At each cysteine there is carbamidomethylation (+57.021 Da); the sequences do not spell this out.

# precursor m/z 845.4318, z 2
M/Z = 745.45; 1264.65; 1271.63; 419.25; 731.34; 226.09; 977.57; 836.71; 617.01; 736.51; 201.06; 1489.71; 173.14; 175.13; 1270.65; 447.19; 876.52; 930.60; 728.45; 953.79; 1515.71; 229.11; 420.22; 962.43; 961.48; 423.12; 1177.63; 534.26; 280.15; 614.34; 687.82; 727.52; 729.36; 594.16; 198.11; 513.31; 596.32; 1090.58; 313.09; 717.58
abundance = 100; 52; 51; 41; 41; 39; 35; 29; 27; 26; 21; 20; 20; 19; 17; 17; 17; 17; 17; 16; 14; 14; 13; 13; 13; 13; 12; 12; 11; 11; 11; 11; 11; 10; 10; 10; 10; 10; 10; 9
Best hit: TVPQSSLTMGQLYEK[Label:13C(6)15N(2)] (0.99)
Monoisotopic mass: 1688.8535 Da; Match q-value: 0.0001
Fragment ions: y3 (447.19) | y6 (745.45) | y7 (876.52) | y8 (977.57) | y9 (1090.58) | y10 (1177.63) | y11 (1264.65) | y13 (1489.71) | b2 (201.06) | b5 (513.31) | y6-H2O (727.52) | y6-NH3 (728.45) | y13-H2O++ (736.51) | b3-H2O (280.15) | a2 (173.14) | prec-H2O++ (836.71)

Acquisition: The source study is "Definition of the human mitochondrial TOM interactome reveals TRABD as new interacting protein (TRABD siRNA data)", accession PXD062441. The sample was taken from Homo sapiens. Experimental condition: strain: HEK293 Flp-In T-REx; material: whole cell lysate; medium: SILAC DMEM high glucose with 10% dialyzed FBS; time: 72 h after siRNA transfection; silac mix: TRABD siRNA versus non-targeting siRNA. Protein cleavage by trypsin. Acquisition: HCD on Orbitrap Ascend. MS2 resolution: low (0.5 m/z tolerance).